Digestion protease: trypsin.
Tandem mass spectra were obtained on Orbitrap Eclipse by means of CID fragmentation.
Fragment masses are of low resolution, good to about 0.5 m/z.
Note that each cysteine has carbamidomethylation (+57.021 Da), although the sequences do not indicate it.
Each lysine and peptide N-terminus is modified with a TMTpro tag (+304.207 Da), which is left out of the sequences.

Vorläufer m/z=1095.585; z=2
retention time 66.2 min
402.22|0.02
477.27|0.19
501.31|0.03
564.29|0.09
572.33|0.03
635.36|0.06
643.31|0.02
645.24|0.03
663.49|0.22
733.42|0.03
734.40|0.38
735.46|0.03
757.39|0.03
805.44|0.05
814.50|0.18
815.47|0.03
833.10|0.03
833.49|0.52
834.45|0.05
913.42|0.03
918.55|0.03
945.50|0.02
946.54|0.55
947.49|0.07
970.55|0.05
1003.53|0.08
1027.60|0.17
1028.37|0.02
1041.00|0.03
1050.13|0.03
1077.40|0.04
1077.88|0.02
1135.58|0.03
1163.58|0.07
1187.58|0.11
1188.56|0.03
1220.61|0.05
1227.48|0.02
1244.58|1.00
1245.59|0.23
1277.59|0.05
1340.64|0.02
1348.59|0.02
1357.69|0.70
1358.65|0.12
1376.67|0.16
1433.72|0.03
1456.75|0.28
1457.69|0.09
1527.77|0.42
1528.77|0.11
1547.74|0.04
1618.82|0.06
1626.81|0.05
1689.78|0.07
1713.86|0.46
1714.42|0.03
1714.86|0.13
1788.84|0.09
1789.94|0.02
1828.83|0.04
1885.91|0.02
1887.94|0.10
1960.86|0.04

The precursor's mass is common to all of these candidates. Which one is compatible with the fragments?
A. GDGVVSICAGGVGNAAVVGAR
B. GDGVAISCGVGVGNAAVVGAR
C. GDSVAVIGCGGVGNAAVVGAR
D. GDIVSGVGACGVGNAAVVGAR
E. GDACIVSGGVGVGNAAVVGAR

Final answer: C, GDSVAVIGCGGVGNAAVVGAR.

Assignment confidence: almost certain
Explained peaks:
- 402.22: y4
- 477.27: b2
- 501.31: y5
- 564.29: b3
- 572.33: y6
- 635.36: a4
- 643.31: y7
- 645.24: b4-H2O
- 663.49: b4
- 734.40: b5
- 735.46: b5 M+1
- 757.39: y8
- 805.44: a6
- 814.50: y9
- 833.49: b6
- 834.45: b6 M+1
- 913.42: y10
- 918.55: a7
- 946.54: b7
- 947.49: b7 M+1
- 970.55: y11
- 1003.53: b8
- 1027.60: y12
- 1135.58: a9
- 1163.58: b9
- 1187.58: y13
- 1188.56: y13 M+1
- 1220.61: b10
- 1227.48: y14-NH3
- 1244.58: y14
- 1245.59: y14 M+1
- 1277.59: b11
- 1340.64: y15-NH3
- 1348.59: a12
- 1357.69: y15
- 1376.67: b12
- 1433.72: b13
- 1456.75: y16
- 1457.69: y16 M+1
- 1527.77: y17
- 1528.77: y17 M+1
- 1547.74: b14
- 1618.82: b15
- 1626.81: y18
- 1689.78: b16
- 1713.86: y19
- 1788.84: b17
- 1789.94: b17 M+1
- 1828.83: y20
- 1887.94: b18